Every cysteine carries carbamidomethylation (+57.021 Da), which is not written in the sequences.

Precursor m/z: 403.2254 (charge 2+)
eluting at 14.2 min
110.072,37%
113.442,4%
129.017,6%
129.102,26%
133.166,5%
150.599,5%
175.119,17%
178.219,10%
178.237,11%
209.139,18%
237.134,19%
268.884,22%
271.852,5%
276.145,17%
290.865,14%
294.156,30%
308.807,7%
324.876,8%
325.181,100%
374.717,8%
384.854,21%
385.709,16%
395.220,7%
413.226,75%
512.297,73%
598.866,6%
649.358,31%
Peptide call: GVHVHTR (prob. 0.99)
Mods: none; Elemental formula: C34H56N14O9; Monoisotopic mass: 804.4355 Da; Mass error: +1.0 ppm; Bonds covered: 5 of 6; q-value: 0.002; Measured neutral mass: 804.436 Da; Residues the ladder does not order: H5-T6
Assigned peaks:
175.12: y1
413.23: y3
512.30: y4
649.36: y5
325.18: y5(2+)
374.72: y6(2+)
294.16: b3
395.22: y3-H2O
276.15: b3-H2O
129.10: a2
209.14: int. VH-CO
237.13: int. VH
110.07: imm(H)

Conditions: The enzyme used for digestion was trypsin. Spectra were acquired by HCD fragmentation; the instrument was Orbitrap Fusion Lumos.